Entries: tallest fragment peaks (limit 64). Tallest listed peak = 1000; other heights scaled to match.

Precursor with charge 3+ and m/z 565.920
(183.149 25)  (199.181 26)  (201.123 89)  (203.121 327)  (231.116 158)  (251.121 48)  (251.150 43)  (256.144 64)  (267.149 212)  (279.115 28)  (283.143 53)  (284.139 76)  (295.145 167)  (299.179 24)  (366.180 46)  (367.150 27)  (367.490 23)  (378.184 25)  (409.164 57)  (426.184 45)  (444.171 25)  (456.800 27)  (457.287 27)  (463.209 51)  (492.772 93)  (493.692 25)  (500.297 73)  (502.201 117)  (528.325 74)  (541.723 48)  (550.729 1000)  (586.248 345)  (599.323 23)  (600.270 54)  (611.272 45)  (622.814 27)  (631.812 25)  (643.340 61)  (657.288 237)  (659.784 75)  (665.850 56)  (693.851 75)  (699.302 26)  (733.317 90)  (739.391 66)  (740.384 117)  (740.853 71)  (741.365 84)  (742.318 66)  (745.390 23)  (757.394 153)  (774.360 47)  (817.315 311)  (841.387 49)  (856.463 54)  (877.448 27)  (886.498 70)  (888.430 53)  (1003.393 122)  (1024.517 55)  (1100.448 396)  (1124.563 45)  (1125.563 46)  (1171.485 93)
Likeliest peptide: VMFFAPWC[+57.0215]GHC[+57.0215]QR (near certain)
Formula: C76H106N22O17S3
Calculated monoisotopic mass: 1694.7268 Da
Matched intensity: 68%
Precursor neutral mass: 1694.738 Da
Fragment ions:
- 550.729: y8^2+
- 1100.448: y8
- 586.248: y9^2+
- 203.121: a2
- 817.315: y6
- 657.288: y5
- 267.149: internal-FF-CO
- 295.145: internal-FF
- 231.116: b2
- 1003.393: y7
- 502.201: y7^2+
- 1171.485: y9
- 733.317: y11^2+
- 284.139: internal-PW
- 659.784: y10^2+
- 256.144: internal-PW-CO
- 409.164: y6^2+
- 600.270: y4
- 463.209: y3
- 251.121: internal-MF-CO
- 366.180: internal-FFA
- 426.184: internal-MFF
- 279.115: internal-MF
- 493.692: y7-NH3^2+
- 378.184: b3
- 444.171: internal-PWC[+57.0215]

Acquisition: The material is from Homo sapiens. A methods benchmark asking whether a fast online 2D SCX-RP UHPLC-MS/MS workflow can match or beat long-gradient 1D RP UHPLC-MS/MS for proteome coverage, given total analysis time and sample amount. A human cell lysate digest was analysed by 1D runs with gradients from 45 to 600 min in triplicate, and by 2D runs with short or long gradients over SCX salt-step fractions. The sample: run type: fraction series; material: cell lysate tryptic digest; method: 2D SCX-RP UHPLC-MS/MS, long gradients; fraction: SCX 500 mM salt step. These are HCD spectra.